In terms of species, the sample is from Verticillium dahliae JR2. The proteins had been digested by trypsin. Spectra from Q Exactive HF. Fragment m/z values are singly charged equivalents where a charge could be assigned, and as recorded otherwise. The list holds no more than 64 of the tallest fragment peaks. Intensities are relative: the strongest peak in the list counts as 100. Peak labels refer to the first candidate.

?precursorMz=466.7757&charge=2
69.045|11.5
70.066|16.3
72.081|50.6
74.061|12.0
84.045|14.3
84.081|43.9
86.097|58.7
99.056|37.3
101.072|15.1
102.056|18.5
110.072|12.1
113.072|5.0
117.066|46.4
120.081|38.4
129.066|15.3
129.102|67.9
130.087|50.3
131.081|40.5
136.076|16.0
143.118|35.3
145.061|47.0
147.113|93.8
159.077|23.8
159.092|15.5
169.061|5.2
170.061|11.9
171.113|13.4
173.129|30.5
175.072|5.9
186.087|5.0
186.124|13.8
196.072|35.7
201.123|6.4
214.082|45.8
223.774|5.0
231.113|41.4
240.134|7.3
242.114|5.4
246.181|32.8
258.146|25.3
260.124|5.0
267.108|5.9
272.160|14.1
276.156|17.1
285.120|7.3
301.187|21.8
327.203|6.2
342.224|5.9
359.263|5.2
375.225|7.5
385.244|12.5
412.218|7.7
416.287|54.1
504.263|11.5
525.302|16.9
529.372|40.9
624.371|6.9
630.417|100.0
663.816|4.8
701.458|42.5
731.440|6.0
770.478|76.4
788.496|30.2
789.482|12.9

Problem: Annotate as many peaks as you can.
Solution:
| m/z | ion |
|---|---|
| 72.081 | imm. V |
| 74.061 | imm. T |
| 84.081 | imm. K-NH3 |
| 86.097 | imm. L/I |
| 117.066 | a2 |
| 129.102 | y1-H2O |
| 130.087 | y1-NH3 |
| 131.081 | internal-SA-CO |
| 143.118 | internal-LG-CO |
| 145.061 | b2 |
| 147.113 | y1 |
| 159.077 | internal-SA |
| 171.113 | internal-LG |
| 175.072 | internal-SS |
| 214.082 | b3-H2O |
| 242.114 | internal-SAT-H2O |
| 246.181 | y2 |
| 260.124 | internal-SAT |
| 272.160 | internal-TLG |
| 285.120 | b4-H2O |
| 342.224 | y7-H2O^2+ |
| 359.263 | y3 |
| 385.244 | internal-TLGL |
| 416.287 | y4 |
| 529.372 | y5 |
| 630.417 | y6 |
| 701.458 | y7 |
| 770.478 | y8-H2O |
| 788.496 | y8 |

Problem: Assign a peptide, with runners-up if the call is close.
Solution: GSSATLGLVK, 99%

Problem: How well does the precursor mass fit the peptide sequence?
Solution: We calculate m/z 466.7742, so the error is +3.2 ppm.